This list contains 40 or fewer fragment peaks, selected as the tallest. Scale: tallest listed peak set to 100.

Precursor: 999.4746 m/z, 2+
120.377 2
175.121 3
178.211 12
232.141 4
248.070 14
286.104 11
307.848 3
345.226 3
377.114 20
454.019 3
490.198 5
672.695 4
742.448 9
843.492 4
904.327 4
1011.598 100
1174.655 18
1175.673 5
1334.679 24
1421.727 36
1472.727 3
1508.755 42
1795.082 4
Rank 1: SC[Carbamidomethyl]ELSSC[Carbamidomethyl]YPATGNLLIGR
Reliability: secure, 99%
Molecular formula: C83H136N24O29S2
Precursor mass error: +0.0 ppm
Cleavages seen: 11 of 17
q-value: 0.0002
Precursor neutral mass: 1996.935 Da
Peak annotations: 175.121 = y1, 232.141 = y2, 248.070 = b2, 345.226 = y3, 377.114 = b3, 490.198 = b4, 742.448 = y7, 1011.598 = y10, 1174.655 = y11, 1334.679 = y12, 1421.727 = y13, 1508.755 = y14

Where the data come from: Species in the dataset: Spodoptera frugiperda and Trichoplusia ni. Sample conditions: strain: High Five; material: cells; extract: tryptic peptides, high pH reversed-phase prefractionated; method: MaxQuant Andromeda peak list, HCD FTMS. Cleavage enzyme: trypsin. Where isotope peaks gave a fragment's charge, it was converted to its singly charged m/z.